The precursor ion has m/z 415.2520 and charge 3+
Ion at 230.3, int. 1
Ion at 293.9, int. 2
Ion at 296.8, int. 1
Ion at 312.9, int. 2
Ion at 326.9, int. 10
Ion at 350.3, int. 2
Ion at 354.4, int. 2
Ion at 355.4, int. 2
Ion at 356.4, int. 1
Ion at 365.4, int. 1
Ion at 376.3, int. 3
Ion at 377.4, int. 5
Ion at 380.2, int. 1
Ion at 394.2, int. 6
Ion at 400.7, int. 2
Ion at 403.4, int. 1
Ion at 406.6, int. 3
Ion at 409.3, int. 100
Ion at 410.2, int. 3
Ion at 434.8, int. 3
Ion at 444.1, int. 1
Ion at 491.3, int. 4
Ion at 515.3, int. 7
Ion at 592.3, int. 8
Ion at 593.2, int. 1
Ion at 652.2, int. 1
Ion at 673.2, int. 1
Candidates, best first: {"[+229.1629]-LTAHTDK[+229.1629]": 0.99}
PTMs: a TMT 6/10/11-plex tag on the N-terminus and a TMT 6/10/11-plex tag on K7; Formula: C49[13C]8H96N12[15N]2O16; Share of listed intensity explained: 81%; Precursor neutral mass: 1242.734 Da; Residues the ladder does not order: L1-A3
What each peak is: 326.9 = b4++, 376.3 = y1, 377.4 = b5++, 409.3 = parent-H2O+++, 434.8 = b6++, 491.3 = y2, 515.3 = b3, 592.3 = y3, 593.2 = y3 iso1

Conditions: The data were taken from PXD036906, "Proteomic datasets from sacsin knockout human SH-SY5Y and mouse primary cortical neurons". The sample analysed here came from Mus musculus. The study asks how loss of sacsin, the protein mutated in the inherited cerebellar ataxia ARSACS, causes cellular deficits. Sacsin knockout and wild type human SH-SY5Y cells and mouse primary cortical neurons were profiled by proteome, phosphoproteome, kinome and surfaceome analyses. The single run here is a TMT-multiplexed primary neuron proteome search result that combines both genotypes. Proteolysis: trypsin. Precursor fragmentation: CID. Fragment tolerance: 0.5 m/z.